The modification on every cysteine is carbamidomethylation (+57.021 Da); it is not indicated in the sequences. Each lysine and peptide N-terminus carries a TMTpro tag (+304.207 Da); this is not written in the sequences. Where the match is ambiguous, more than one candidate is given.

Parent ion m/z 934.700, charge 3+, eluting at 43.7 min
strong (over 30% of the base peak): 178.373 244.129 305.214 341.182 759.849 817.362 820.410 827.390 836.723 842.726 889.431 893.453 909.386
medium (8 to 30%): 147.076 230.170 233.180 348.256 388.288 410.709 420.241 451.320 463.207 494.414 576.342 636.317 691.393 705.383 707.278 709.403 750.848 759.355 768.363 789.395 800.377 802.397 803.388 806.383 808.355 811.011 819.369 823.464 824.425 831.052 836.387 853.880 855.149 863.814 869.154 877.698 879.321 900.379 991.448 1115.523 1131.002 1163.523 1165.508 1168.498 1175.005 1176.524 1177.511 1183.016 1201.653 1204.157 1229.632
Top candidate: DREDS(+79.97)PERCS(+79.97)DS(+79.97)DEEK
Chance of being right: 95%
Mods: phosphorylation on S5, phosphorylation on S10 and phosphorylation on S12
Calculated mass: 2801.0787 Da
Share of listed intensity explained: 27%
Backbone bonds with an ion: 7 of 15
Species: Mus musculus
Neutral mass: 2801.078 Da
Identified fragments: 305.214 -> cleaved tag, 410.709 -> b4++, 420.241 -> b1, 451.320 -> y1, 576.342 -> b2, 636.317 -> b8-H3PO4++, 691.393 -> y3-H2O, 705.383 -> b3, 709.403 -> y3, 802.397 -> b4-H2O, 803.388 -> b4-NH3, 820.410 -> b4, 824.425 -> y4, 889.431 -> b5-H3PO4, 893.453 -> y5-H3PO4, 1115.523 -> b7-H3PO4

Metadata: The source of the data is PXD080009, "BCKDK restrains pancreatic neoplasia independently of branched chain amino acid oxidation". Sample organism: Mus musculus. Sample details: material: pancreas tissue; extract: phosphopeptide enrichment (Fe-NTA). Digestion: trypsin. MS/MS on Orbitrap Fusion Lumos, fragmentation by HCD.